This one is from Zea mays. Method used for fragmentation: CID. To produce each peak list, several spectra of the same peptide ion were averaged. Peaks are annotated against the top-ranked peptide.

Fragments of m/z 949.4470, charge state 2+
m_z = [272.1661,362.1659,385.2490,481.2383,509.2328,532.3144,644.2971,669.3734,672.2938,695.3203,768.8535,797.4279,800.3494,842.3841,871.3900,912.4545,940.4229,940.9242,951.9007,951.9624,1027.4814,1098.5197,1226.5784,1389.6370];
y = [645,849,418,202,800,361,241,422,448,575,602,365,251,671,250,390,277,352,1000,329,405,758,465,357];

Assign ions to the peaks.
272.1661 (y(2) +PR) | 385.2490 (y(3) +I) | 532.3144 (y(4) +F) | 669.3734 (y(5) +H) | 797.4279 (y(6) +Q) | 912.4545 (y(7) +D) | 1027.4814 (y(8) +D) | 1098.5197 (y(9) +A) | 1226.5784 (y(10) +Q) | 1389.6370 (y(11) +Y) | 695.3203 (y(11) 2+) | 768.8535 (y(12) 2+ +F) | 842.3841 (y(13) 2+ +F) | 362.1659 (b(3) +DVF) | 509.2328 (b(4) +F) | 672.2938 (b(5) +Y) | 800.3494 (b(6) +Q) | 871.3900 (b(7) +A) | 481.2383 (a(4)) | 644.2971 (a(5)) | 940.4229 (precursor-H2O 2+) | 940.9242 (precursor-NH3 2+)

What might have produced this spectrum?
* DVFFYQADDQHFIPR: very high, 99%

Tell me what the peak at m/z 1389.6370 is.
The m/z 1389.6370 peak is y(11), meaning the last 11 residues (YQADDQHFIPR), charge 1+.

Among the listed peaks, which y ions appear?
y2, y3, y4, y5, y6, y7, y8, y9, y10, y11, y12 and y13.

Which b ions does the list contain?
b3, b4, b5, b6 and b7.